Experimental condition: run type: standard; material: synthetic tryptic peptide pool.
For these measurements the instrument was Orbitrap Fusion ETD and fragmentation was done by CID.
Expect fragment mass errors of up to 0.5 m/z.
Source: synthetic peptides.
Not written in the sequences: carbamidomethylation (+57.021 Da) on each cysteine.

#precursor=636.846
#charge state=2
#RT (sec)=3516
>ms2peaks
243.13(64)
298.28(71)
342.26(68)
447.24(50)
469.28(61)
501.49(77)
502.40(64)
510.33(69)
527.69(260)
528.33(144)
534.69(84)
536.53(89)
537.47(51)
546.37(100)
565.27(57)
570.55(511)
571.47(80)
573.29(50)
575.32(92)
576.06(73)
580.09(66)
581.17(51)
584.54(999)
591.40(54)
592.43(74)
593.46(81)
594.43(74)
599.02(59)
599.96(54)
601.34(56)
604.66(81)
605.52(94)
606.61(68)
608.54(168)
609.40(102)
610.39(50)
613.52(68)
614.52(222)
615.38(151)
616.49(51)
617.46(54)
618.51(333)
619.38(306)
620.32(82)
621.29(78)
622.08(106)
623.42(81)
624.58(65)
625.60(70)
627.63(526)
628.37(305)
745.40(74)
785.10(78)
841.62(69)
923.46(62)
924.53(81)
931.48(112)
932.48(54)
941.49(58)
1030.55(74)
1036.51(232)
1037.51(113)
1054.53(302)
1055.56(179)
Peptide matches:
1. ELVDALYHLLS, 99%
Elemental formula: C59H93N13O18 | Calculated mass: 1271.6762 Da | Share of listed intensity explained: 40% | Bonds covered: 7 of 10 | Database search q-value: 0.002 | Observed mass: 1271.677 Da
Ions assigned:
| m/z | ion |
|---|---|
| 243.13 | b2 |
| 342.26 | b3 |
| 469.28 | y4 |
| 510.33 | b5-H2O |
| 528.33 | b5 |
| 584.54 | b10^2 |
| 623.42 | b6-H2O |
| 627.63 | parent-H2O^2 |
| 745.40 | y6 |
| 923.46 | b8-H2O |
| 931.48 | y8 |
| 932.48 | y8 13C |
| 941.49 | b8 |
| 1030.55 | y9 |
| 1036.51 | b9-H2O |
| 1037.51 | b9-H2O 13C |
| 1054.53 | b9 |
| 1055.56 | b9 13C |